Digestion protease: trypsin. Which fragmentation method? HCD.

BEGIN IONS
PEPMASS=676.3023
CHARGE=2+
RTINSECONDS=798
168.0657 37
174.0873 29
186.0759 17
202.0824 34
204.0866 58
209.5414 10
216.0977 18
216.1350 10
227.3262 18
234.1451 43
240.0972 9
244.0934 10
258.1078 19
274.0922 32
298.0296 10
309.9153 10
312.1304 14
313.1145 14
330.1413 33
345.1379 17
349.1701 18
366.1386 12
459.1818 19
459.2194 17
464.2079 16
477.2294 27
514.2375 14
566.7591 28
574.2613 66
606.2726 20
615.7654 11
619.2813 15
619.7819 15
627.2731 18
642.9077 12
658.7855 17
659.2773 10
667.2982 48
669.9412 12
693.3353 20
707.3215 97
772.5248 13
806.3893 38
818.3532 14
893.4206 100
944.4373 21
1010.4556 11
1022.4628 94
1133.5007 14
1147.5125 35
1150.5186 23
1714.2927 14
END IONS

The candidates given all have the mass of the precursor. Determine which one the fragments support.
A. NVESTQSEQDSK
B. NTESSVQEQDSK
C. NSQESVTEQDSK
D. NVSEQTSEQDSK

Answer: C, NSQESVTEQDSK. The b and y ion matches total 5 for A, 7 for B, 13 for C and 5 for D.

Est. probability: 99%
Fragment ions:
ion	m/z
y2	234.1451
y3	349.1701
y4	477.2294
y5	606.2726
y6	707.3215
y7	806.3893
y8	893.4206
y9	1022.4628
y10	1150.5186
y11++	619.2813
b2	202.0824
b3	330.1413
b4	459.1818
y2-H2O	216.1350
y4-H2O	459.2194
y10-NH3	1133.5007
y10-H2O++	566.7591
b3-H2O	312.1304
b3-NH3	313.1145
b6-H2O	627.2731
a2	174.0873
prec-H2O++	667.2982
internal-SQ	216.0977
internal-QE-H2O	240.0972
internal-QD	244.0934
internal-QE	258.1078
internal-SQE	345.1379
y11++ isotope	619.7819